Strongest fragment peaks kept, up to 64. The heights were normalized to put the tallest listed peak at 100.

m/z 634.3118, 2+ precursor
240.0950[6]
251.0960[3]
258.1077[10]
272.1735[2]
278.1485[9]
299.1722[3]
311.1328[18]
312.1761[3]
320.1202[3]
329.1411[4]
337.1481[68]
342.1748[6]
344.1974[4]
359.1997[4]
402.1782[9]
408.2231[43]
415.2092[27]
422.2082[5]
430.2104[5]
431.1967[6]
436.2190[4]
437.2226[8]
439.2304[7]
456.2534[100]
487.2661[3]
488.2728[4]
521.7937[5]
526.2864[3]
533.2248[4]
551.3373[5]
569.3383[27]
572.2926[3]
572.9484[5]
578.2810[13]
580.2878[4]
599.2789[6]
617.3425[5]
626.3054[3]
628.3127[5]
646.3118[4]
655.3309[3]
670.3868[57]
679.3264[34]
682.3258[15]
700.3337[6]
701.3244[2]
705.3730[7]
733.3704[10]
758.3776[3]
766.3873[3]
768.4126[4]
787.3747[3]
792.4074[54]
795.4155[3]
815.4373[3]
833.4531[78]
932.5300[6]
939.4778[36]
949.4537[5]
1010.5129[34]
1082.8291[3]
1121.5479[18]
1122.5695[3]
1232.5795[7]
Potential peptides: {"EQAFLTYHMK": 0.99}
Modified residues: none
Formula: C58H86N14O16S
Calculated monoisotopic mass: 1266.6067 Da
Error: +1.9 ppm
Protein: Macrophage mannose receptor 1 (MRC1, P22897)
Location: 992-1001
Organism: Homo sapiens
Measured neutral mass: 1266.609 Da
Order not fixed by the main ion series: E1-Q2, M9-K10
Matched peaks: 240.0950 -> b2-H2O, 258.1077 -> b2, 278.1485 -> y2, 311.1328 -> b3-H2O, 329.1411 -> b3, 402.1782 -> int. TYH, 415.2092 -> y3, 578.2810 -> y4, 679.3264 -> y5, 792.4074 -> y6, 939.4778 -> y7, 1010.5129 -> y8, 1121.5479 -> y9-NH3

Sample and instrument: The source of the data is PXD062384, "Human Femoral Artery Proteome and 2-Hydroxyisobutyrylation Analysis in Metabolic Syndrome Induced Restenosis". The specimen is from Homo sapiens. Protease for the digest: trypsin. Data were collected on timsTOF Pro. Processing: isotope clusters collapsed and converted to charge 1; other peaks left as measured.